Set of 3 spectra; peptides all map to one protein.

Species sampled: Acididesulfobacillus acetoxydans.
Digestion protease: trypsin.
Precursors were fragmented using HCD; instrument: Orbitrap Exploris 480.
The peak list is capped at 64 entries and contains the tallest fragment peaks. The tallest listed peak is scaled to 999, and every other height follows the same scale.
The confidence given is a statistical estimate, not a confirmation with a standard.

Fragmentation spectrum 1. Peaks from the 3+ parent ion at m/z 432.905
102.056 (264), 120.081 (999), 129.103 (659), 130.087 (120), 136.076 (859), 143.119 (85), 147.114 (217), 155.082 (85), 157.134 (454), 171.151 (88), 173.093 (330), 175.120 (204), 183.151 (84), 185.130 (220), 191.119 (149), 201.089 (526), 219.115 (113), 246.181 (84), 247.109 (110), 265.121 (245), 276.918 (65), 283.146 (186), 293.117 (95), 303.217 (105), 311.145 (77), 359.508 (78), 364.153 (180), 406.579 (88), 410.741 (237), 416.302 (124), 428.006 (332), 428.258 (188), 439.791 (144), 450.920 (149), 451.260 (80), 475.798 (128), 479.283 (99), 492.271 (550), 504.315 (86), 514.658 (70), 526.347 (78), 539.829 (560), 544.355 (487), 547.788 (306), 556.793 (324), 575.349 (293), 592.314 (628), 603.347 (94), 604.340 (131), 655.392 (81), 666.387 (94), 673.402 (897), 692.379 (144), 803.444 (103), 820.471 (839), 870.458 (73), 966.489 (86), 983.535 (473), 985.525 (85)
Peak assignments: y(1) +K at 147.114; y(2) +R at 303.217; y(3) +L at 416.302; y(4) +Q at 544.355; y(5) +E at 673.402; y(6) +F at 820.471; y(6)++ at 410.741; y(7) +Y at 983.535; y(7)++ at 492.271; y(8)++ +E at 556.793; y(9)++ +A at 592.314; b(2) +IA at 185.130; y(1)-H2O at 129.103; y(1)-NH3 at 130.087; y(4)-H2O at 526.347; y(5)-H2O at 655.392; y(6)-NH3 at 803.444; y(8)-H2O++ at 547.788; a(2) at 157.134; int. AE-CO at 173.093; int. AE at 201.089; int. EY-CO at 265.121; int. EY at 293.117; int. AEY at 364.153; Imm-E at 102.056; Imm-F at 120.081; Imm-Y at 136.076
Assignment: IAEYFEQLRK
Reliability: near certain

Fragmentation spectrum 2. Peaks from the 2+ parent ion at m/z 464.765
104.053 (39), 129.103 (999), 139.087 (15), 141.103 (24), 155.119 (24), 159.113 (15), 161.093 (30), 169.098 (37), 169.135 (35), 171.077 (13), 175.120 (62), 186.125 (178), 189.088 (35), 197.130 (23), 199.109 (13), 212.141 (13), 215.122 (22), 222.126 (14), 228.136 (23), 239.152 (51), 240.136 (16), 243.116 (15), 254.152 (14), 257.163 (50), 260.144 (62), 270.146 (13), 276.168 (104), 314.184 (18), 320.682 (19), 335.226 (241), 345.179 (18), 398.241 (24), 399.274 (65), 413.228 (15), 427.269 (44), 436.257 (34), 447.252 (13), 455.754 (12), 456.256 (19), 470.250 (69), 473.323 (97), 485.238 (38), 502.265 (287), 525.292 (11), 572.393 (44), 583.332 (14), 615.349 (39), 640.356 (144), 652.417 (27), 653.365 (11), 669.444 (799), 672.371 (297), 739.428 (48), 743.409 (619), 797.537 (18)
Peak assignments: y(1) +R at 175.120; y(2) +T at 276.168; y(4) +PE at 502.265; y(5) +L at 615.349; y(6) +G at 672.371; y(7) +A at 743.409; y(8)++ +K at 436.257; b(2) +GK at 186.125; b(3) +A at 257.163; b(4) +G at 314.184; b(5) +L at 427.269; b(7) +PE at 653.365; y(4)-NH3 at 485.238; b(2)-NH3 at 169.098; b(3)-H2O at 239.152; b(3)-NH3 at 240.136; b(6)-NH3++ at 254.152; a(5) at 399.274; precursor-NH3++ at 456.256
Assignment: GKAGLPETR
Reliability: near certain

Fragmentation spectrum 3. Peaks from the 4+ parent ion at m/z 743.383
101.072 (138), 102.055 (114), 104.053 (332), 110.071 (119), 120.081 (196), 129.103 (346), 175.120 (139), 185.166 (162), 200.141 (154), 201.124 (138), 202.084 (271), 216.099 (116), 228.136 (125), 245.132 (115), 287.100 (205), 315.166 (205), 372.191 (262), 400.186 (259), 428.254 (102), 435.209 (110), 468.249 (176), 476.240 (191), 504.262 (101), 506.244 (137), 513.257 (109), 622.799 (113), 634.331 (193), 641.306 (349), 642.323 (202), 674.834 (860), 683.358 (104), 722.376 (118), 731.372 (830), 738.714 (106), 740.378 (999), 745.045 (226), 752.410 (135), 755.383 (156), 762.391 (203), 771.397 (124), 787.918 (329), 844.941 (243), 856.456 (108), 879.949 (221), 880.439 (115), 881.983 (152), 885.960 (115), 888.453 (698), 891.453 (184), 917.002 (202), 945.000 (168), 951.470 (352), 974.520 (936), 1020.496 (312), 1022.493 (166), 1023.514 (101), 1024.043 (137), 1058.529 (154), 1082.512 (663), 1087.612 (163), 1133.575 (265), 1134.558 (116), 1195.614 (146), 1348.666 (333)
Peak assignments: y(1) +R at 175.120; y(3) +ME at 435.209; y(4) +A at 506.244; y(5) +K at 634.331; y(6) +Q at 762.391; y(7) +E at 891.453; y(8) +E at 1020.496; y(9) +L at 1133.575; y(11) +SQ at 1348.666; y(11)++ at 674.834; y(12)++ +I at 731.372; y(13)++ +L at 787.918; y(14)++ +N at 844.941; y(15)++ +S at 888.453; y(16)++ +I at 945.000; b(4) at 513.257; b(5) +Q at 641.306; b(6) +V at 740.378; b(9) +PGG at 951.470; b(9)++ at 476.240; b(10) +M at 1082.512; b(11) +I at 1195.614; b(14)++ +SNL at 755.383; y(10)-NH3++ at 622.799; y(15)-NH3++ at 879.949; y(19)-H2O++ at 1058.529; b(6)-H2O at 722.376; int. KA at 200.141; int. IS at 201.124; int. SN at 202.084; int. SQ at 216.099; int. QV at 228.136; int. MI at 245.132; int. ISN at 315.166; int. ISNL at 428.254; Imm-Q at 101.072; Imm-E at 102.055; Imm-M at 104.053; Imm-H at 110.071; Imm-F at 120.081
Assignment: VFEHQVPGGMISNLISQLEEQKAMER
Reliability: near certain

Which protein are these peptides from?
Acetyl-CoA carboxylase (DEACI_2500, A0A8S0WGS3).

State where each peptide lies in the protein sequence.
IAEYFEQLRK (266-275), VFEHQVPGGMISNLISQLEEQKAMER (291-316), GKAGLPETR (445-453).

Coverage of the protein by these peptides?
Together they cover 45 out of 628 residues (7%).